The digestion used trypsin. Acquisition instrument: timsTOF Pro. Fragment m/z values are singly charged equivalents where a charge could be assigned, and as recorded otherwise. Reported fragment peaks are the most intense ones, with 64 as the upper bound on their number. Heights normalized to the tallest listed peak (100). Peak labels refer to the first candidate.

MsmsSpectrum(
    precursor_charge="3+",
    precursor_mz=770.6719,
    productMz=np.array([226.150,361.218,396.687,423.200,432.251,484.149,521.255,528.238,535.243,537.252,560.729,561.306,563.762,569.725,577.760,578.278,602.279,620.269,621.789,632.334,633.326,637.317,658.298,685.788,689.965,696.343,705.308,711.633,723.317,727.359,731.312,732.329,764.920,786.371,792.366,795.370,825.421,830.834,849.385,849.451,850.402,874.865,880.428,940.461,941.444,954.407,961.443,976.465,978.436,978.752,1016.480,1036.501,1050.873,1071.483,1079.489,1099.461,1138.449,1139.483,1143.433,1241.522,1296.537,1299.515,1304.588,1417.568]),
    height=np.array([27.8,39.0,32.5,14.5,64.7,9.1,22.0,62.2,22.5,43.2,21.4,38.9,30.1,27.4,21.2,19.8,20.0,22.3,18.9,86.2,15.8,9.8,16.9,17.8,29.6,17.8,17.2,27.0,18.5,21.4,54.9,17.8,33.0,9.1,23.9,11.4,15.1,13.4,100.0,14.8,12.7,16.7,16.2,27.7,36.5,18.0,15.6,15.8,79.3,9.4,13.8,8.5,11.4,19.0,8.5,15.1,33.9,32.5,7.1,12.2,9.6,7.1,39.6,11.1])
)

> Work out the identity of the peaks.
y8 (849.385); y6 (632.334); y9 (978.436); y4 (432.251); b12²⁺ (731.312); y3 (361.218); y5 (561.306); y10 (1138.449); y7²⁺ (396.687); b8 (940.461); y10²⁺ (569.725); y7 (792.366); y11²⁺ (620.269); y10-H2O²⁺ (560.729); b10-H2O²⁺ (577.760); b9 (1071.483); y12²⁺ (685.788); b7 (825.421); b14-H2O²⁺ (830.834)

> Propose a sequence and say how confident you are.
1. PKHEFSVDMTC[Carbamidomethyl]EGC[Carbamidomethyl]AEAVSR: almost certain, 99%

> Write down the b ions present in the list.
b7, b8, b9 and b12.

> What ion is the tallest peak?
The ion y8 accounts for m/z 849.385: the last 8 residues (GCAEAVSR), charge 1+.

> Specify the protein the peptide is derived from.
Copper transport protein ATOX1 (Atox1, O08997), residues 2 to 21.